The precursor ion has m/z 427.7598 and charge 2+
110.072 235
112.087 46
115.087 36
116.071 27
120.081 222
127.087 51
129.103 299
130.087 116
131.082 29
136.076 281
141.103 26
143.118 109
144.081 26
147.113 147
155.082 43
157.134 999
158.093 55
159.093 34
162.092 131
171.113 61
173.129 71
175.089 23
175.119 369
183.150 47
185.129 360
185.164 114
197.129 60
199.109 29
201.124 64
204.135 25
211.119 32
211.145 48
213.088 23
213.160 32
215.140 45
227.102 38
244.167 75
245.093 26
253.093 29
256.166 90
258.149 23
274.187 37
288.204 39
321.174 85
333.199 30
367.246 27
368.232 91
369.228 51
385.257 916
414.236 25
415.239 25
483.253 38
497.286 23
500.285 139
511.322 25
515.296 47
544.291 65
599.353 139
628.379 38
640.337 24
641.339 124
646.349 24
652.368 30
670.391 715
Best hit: AIAVDPIR
Confidence in the match: confident, 98%
PTMs: none | Molecular formula: C38H67N11O11 | Monoisotopic mass: 853.5022 Da | Error: +3.4 ppm | Intensity explained: 59% | Order not shown by the fragments: A1-I2
Peak assignments:
- immonium R-NH3, 112.087
- internal AV-CO, 143.118
- a(2), 157.134
- y(1)-NH3, 158.093
- internal AV, 171.113
- y(1), 175.119
- internal PI-CO, 183.150
- b(2), 185.129
- internal PI, 211.145
- internal DP, 213.088
- b(3), 256.166
- y(2), 288.204
- y(3)-H2O, 367.246
- y(3)-NH3, 368.232
- y(3), 385.257
- y(4)-NH3, 483.253
- y(4), 500.285
- y(5), 599.353
- y(6), 670.391

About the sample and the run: Organism: Homo sapiens. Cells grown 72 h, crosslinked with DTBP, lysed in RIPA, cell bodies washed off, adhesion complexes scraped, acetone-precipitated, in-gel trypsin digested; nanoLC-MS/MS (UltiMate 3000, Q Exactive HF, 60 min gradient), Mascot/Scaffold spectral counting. Sample details: material: integrin adhesion complexes from keratinocytes; time: 72 h culture; extract: DTBP-crosslinked integrin adhesion complex isolation, in-gel trypsin digestion. Protease for the digest: trypsin. Instrument | Q Exactive HF.